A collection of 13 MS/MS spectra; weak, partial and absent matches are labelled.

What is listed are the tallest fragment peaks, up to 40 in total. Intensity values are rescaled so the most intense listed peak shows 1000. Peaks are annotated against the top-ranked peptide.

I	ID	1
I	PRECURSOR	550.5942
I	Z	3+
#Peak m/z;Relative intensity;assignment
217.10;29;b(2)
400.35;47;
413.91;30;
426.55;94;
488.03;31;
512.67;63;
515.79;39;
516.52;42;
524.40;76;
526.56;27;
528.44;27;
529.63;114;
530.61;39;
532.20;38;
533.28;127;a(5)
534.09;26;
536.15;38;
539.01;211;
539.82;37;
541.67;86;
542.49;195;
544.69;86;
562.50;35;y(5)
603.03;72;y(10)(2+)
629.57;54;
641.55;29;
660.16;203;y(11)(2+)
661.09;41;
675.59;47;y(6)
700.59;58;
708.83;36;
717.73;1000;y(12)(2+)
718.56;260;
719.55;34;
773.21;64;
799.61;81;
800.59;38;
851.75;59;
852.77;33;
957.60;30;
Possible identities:
1. DTDNDDWIIADTKK (confidence 0.90)

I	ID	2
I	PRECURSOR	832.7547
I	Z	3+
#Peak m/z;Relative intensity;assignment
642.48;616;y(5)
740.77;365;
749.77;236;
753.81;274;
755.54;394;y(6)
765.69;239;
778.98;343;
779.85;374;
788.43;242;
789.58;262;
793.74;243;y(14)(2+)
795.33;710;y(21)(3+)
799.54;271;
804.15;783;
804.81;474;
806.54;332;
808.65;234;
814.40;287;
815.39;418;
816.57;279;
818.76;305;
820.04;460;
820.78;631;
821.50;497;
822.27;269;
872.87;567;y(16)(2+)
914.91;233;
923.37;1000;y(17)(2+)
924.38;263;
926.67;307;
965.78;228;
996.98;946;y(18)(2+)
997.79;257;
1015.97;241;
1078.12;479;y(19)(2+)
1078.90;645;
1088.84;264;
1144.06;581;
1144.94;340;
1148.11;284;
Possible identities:
1. LPMYFTGTGDLMTSLLLGWSHR (confidence 0.90)

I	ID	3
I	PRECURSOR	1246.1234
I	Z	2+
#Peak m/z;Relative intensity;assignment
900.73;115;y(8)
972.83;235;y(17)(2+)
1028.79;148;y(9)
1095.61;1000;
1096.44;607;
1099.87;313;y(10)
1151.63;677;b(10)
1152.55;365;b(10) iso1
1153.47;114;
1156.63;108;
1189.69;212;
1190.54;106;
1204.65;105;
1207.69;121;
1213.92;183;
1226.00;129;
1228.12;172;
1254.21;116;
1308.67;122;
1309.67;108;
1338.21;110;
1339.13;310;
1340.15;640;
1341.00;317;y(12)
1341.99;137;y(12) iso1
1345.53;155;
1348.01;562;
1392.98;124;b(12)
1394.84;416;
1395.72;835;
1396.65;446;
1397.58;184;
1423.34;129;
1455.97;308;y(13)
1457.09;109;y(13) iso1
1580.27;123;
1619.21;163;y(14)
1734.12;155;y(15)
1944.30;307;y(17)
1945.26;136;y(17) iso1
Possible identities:
1. MSSLEPIDYDQIAQLLEGLAER (confidence 0.90)

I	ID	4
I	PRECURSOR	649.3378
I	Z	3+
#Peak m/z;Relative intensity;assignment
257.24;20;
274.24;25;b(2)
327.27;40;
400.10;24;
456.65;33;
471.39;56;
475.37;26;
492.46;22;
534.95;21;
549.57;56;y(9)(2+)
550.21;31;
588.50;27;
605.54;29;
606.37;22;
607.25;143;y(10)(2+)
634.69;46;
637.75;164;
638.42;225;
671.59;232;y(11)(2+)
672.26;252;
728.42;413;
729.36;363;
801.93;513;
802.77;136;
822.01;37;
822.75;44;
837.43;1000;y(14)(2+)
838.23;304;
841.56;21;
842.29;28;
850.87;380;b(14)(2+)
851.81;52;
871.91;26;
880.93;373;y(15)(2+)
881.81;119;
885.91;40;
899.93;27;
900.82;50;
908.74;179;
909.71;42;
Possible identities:
1. WSAFIEDWIEIGRPAR (confidence 0.99)

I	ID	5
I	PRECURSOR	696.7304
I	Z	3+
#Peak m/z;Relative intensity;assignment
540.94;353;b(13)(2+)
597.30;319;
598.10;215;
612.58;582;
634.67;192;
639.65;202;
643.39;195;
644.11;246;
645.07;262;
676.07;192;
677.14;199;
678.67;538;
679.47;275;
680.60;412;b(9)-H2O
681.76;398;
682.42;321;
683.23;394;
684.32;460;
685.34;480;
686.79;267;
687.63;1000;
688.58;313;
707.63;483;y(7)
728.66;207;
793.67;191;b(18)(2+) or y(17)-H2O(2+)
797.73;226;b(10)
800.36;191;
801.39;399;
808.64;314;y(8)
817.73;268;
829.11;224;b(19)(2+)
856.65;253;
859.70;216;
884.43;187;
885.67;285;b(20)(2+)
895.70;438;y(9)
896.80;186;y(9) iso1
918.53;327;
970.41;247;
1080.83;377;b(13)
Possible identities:
1. LAAAASAAAVAVILSTGFALGDK (confidence 0.60)

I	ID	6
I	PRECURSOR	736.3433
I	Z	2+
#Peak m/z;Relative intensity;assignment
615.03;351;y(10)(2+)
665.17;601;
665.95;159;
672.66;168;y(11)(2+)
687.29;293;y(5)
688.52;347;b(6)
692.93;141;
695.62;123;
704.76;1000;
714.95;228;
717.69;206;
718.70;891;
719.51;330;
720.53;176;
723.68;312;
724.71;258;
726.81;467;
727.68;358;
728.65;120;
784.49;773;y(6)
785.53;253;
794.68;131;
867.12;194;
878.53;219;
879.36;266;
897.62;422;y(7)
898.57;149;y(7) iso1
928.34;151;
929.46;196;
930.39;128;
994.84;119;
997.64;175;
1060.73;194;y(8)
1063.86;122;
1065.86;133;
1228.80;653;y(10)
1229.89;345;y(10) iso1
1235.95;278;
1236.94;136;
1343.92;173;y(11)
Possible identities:
1. KDPAYLPYDM[Oxidation]DK (confidence 0.99)

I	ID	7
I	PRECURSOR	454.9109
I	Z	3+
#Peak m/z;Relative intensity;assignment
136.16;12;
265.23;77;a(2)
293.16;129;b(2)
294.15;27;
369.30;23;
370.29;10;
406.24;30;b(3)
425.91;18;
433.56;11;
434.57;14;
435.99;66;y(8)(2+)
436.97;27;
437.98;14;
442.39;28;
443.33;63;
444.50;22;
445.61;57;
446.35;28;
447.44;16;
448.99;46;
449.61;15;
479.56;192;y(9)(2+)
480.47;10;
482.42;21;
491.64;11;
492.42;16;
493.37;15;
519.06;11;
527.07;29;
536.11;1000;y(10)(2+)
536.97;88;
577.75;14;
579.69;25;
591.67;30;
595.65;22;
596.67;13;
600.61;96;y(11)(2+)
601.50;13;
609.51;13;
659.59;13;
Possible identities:
1. YELSGALHGLFR (confidence 0.90)

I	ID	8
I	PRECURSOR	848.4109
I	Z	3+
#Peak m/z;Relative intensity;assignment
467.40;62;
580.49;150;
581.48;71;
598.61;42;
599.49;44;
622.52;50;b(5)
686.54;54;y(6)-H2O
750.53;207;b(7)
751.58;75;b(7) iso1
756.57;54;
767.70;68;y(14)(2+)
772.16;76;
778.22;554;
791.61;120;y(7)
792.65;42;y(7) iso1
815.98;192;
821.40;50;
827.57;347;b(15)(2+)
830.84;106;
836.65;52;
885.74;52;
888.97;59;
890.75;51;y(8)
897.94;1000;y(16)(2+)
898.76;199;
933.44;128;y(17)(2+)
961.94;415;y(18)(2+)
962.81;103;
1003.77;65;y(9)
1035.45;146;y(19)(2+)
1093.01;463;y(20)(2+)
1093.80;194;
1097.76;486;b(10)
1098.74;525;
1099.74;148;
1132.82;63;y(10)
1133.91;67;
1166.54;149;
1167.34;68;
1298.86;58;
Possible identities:
1. VLM[Oxidation]DM[Oxidation]GAPYSNTVELVSFHSVSK (confidence 0.99)

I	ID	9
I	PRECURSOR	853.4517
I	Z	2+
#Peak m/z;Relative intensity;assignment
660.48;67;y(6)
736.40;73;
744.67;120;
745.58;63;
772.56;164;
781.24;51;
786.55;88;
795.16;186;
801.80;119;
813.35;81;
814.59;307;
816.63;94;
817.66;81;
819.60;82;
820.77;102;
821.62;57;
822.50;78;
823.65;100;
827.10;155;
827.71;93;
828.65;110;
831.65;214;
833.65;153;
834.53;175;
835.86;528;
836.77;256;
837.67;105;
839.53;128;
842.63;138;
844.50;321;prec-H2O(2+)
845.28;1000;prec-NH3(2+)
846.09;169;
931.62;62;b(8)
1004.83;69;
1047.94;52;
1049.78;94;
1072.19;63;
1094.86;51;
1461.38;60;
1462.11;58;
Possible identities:
1. QVAYTVIRDENGNVK (confidence 0.60)

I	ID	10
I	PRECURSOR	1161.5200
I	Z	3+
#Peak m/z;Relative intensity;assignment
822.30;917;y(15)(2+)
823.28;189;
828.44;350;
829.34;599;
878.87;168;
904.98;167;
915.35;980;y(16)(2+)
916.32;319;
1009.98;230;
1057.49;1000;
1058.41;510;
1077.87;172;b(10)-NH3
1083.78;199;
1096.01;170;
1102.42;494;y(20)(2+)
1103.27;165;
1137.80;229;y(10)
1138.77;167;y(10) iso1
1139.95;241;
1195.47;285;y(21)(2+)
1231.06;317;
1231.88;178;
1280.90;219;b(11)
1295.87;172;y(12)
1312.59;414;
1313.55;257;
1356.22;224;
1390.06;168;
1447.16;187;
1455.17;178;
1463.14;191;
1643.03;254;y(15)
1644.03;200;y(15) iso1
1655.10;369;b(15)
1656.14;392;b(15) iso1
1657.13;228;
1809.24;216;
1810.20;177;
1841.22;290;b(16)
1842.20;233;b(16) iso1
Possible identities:
1. FNSLIDGLYAWDTSAWPYSSADNFNSPSNDK (confidence 0.60)

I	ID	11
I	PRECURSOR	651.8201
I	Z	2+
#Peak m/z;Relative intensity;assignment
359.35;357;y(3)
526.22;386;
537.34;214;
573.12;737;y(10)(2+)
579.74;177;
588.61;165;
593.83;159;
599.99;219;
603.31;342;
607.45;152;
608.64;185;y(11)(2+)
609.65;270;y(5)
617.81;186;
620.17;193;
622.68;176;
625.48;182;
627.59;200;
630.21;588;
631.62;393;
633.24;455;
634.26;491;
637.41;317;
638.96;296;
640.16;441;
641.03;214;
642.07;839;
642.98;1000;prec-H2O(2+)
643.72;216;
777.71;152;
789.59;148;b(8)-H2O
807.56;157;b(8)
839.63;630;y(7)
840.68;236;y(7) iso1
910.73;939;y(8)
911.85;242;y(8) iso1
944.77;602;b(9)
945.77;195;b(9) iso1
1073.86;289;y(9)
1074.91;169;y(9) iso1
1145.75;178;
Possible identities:
1. SAAYATELHPDK (confidence 0.99)

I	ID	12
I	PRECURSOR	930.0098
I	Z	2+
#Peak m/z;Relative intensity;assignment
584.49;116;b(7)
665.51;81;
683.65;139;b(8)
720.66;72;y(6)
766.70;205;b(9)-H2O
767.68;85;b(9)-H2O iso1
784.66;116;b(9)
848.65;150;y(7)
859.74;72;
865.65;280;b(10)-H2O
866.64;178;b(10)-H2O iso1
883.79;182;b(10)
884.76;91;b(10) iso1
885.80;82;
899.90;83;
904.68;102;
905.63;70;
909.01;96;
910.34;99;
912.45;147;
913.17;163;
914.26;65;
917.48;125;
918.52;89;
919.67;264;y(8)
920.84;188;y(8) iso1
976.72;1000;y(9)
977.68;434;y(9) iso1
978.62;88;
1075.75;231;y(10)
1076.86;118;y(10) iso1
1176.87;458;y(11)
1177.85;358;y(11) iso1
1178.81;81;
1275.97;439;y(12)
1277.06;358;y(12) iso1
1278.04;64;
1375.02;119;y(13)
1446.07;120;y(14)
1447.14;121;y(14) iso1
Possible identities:
1. LSGGVAVVTVGAQTETELK (confidence 0.99)

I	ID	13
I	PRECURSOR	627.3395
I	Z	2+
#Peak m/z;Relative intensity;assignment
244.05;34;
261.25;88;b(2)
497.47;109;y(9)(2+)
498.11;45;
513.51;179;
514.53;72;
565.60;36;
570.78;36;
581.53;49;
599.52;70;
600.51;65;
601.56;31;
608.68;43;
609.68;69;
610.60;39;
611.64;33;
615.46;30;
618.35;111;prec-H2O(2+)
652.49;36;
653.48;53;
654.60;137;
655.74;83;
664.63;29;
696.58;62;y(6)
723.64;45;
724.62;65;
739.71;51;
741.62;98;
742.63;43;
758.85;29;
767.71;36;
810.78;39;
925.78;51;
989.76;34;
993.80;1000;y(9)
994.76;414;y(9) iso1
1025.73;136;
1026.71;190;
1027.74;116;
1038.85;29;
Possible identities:
1. LM[Oxidation]PSIFVAFGR (confidence 0.90)

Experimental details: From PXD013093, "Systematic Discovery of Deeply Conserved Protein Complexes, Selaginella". Species of origin: Selaginella moellendorffii. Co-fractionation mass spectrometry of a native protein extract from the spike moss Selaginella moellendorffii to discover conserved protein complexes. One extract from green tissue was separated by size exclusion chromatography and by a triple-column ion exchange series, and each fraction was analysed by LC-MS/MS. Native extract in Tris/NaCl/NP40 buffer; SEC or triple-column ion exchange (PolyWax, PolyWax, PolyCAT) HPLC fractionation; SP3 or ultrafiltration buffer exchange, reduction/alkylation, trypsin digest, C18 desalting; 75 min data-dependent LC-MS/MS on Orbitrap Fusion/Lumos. Proteins were cut into peptides with trypsin. Run on Orbitrap Fusion Lumos. Fragment masses are of low resolution, good to about 0.5 m/z.